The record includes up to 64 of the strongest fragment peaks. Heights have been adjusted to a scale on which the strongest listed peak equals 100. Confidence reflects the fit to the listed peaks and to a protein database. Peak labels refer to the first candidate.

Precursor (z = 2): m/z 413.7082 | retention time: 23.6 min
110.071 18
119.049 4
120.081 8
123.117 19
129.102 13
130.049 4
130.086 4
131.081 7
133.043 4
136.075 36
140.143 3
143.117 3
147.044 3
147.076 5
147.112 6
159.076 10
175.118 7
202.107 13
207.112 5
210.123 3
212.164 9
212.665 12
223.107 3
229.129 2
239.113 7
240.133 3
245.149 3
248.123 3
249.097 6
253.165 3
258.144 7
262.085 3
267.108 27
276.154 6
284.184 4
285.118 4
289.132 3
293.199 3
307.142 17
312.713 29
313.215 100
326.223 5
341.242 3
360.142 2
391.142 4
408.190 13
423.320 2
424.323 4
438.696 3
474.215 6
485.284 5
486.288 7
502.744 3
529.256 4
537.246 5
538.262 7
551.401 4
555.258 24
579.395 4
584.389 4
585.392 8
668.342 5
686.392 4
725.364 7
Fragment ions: 147.112 y1 +K, 307.142 y2 +C(cam), 408.190 y3 +T, 555.258 y4 +F, 668.342 y5 +I, 725.364 y6 +G, 159.076 b2 +TG, 129.102 y1-H2O, 130.086 y1-NH3, 289.132 y2-H2O, 537.246 y4-H2O, 131.081 a2, 120.081 Imm-F, 133.043 Imm-C(cam)
Candidate sequences:
* TGIFTC(cam)K (99%)
PTMs: carbamidomethylation on C6 | Bond coverage: 6 of 6 | Precursor neutral mass: 825.402 Da | Residues the ladder does not order: none

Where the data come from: Cleaved with trypsin. The instrument in this experiment was Q Exactive HF-X.